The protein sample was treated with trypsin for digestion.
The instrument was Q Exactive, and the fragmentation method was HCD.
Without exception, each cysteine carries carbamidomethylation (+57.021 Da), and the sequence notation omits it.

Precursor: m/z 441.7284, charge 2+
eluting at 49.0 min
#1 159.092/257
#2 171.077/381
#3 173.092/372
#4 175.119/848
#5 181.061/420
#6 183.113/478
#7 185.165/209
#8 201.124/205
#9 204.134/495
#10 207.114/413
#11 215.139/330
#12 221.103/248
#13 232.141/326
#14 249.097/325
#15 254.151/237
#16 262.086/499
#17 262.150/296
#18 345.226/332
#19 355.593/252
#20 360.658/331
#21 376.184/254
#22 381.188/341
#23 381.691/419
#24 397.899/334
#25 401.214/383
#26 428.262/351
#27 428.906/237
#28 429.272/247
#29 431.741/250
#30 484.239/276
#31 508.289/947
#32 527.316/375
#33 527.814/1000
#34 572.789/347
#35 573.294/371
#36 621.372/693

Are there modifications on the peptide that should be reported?
Yes. Reportable: oxidation on M2.

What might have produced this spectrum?
NM[+15.9949]LYLGR, 0.99

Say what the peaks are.
175.119 = y1, 232.141 = y2, 262.086 = b2, 345.226 = y3, 508.289 = y4, 621.372 = y5

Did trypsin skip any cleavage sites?
No, none.

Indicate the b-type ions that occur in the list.
b2.